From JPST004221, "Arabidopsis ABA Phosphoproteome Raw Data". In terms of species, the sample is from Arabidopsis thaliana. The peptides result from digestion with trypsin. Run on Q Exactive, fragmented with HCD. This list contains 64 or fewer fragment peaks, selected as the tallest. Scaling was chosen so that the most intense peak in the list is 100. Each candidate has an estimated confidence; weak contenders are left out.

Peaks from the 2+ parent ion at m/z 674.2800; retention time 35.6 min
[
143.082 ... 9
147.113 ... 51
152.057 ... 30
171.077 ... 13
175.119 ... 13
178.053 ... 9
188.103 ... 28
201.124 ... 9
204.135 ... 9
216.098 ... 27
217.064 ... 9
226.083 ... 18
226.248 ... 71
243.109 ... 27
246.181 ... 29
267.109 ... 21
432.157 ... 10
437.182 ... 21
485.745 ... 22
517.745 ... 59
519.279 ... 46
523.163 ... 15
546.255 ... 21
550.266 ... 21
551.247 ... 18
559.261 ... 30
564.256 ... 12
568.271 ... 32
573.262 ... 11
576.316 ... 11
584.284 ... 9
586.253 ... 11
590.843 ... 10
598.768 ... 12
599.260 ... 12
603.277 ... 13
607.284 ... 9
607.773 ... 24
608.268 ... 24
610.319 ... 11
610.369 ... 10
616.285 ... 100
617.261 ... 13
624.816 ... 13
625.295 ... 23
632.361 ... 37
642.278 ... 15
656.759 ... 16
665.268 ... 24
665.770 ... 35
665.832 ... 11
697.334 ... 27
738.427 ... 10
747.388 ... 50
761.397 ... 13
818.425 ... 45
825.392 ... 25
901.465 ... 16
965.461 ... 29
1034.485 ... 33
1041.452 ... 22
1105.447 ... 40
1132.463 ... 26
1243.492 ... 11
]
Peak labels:
y1: 147.11
y2: 246.18
y5: 519.28
y6: 632.36
y7: 747.39
y8: 818.43
y9: 965.46
y10: 1132.46
y11^2+: 617.26
b2: 216.10
y9-64: 901.47
y10-98: 1034.49
y10-98^2+: 517.75
y11-98^2+: 568.27
b4-98: 432.16
a2: 188.10
prec-98^2+: 625.30
prec-64^2+: 642.28
prec-18^2+: 665.27
prec-17^2+: 665.77
Peptide matches:
- NTS(+79.97)M(+15.99)ADLGSEVK - 99%
Elemental formula: C50H87N14O25PS
Theoretical neutral mass: 1346.5425 Da
Precursor error: +2.2 ppm
Backbone bonds with an ion: 9 of 11
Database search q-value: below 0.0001
Protein's organism: Arabidopsis thaliana
Neutral mass: 1346.545 Da